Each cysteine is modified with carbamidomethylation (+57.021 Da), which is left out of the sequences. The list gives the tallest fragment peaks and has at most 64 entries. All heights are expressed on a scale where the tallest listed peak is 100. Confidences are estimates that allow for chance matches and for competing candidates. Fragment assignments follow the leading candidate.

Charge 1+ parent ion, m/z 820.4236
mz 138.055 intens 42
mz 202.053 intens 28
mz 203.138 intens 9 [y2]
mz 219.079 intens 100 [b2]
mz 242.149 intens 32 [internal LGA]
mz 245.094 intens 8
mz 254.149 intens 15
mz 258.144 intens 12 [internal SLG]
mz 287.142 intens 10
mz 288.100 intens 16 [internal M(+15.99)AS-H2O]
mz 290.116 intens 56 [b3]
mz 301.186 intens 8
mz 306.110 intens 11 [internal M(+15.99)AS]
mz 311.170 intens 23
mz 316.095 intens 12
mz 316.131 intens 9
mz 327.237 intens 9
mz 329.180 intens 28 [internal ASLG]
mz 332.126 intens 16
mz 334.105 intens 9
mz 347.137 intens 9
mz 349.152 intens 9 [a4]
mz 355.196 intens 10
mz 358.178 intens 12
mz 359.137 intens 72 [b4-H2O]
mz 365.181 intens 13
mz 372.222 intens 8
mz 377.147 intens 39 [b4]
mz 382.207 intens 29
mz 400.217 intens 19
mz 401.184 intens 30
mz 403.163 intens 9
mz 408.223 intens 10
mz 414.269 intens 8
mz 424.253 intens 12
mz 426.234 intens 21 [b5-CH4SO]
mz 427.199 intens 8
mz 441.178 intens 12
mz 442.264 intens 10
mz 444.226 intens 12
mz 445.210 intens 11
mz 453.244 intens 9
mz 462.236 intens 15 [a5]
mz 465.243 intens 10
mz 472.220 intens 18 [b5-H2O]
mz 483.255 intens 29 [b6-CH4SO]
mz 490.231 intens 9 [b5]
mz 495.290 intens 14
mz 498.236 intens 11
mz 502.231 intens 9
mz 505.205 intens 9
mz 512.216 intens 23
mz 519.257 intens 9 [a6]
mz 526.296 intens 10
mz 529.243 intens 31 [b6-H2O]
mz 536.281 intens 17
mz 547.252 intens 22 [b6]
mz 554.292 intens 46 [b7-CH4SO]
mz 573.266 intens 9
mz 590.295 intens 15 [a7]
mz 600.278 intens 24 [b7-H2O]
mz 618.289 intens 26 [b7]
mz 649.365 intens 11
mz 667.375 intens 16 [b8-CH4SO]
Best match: AM(+15.99)ASLGALA (confident, 98%)
Modifications: oxidation on M2
Mass error: +0.3 ppm
Matched intensity: 55%
Backbone bonds with an ion: 6 of 8
Protein: Translocon-associated protein subunit delta (SSR4, P51571)
Residues: 3-11
Measured neutral mass: 819.416 Da
Residues whose order the peaks leave open: A1-M2, L8-A9

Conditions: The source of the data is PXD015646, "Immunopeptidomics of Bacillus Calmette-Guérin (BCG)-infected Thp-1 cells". PMA-differentiated THP-1 cells infected with BCG-GFP; lysis, immunoprecipitation with W6/32 (HLA class I), acid elution, RP-HPLC cleanup into two pooled fractions (odd/even); nanoLC-MS/MS on Orbitrap Fusion Lumos, HCD, searched with no enzyme specificity. Experimental condition: organism: Homo sapiens infected with Mycobacterium bovis BCG; strain: THP-1; material: macrophage-like cells (PMA-differentiated); treatment: infection with BCG-GFP; extract: HLA class I-bound peptides (W6/32 immunoprecipitation); fraction: pooled odd HPLC fractions. Digestion protocol: none (no protease). MS instrument: Orbitrap Fusion Lumos.